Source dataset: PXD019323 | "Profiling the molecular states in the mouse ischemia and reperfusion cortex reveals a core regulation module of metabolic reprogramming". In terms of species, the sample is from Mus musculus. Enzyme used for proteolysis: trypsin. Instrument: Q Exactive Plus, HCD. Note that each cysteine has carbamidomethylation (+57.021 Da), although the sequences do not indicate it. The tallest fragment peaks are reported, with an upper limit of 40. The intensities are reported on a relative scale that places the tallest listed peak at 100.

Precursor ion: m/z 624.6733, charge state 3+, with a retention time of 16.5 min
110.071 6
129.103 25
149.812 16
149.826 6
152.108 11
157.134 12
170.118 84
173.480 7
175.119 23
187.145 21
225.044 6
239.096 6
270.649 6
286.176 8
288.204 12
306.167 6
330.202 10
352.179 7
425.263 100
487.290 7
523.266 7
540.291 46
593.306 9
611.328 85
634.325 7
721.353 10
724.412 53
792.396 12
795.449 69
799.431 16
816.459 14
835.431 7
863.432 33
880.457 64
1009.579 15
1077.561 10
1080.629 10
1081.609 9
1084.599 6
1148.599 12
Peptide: KLSSAM(+15.99)SAAK(+86.04)AIADHIR
Chance of being right: 90%
Formula: C79H138N24O26S
Error: +2.4 ppm
Bond coverage: 12 of 16
From protein: Malate dehydrogenase, cytoplasmic (Mdh1, P14152)
Location: 239-255
Neutral mass: 1870.998 Da
Residues the ladder does not order: K1-A5
Fragment assignments: H immonium 110.071; y1 175.119; y4^2 270.649; int. AK(+86.04) 286.176; y2 288.204; y5^2 306.167; b7-H2O^2 352.179; y3 425.263; b5 487.290; y4-NH3 523.266; y4 540.291; y5 611.328; b6 634.325; b7 721.353; y6 724.412; b8 792.396; y7 795.449; b9-CH4SO 799.431; a9 835.431; b9 863.432; y8 1009.579; b10 1077.561; y9 1080.629; b11-CH4SO 1084.599; b11 1148.599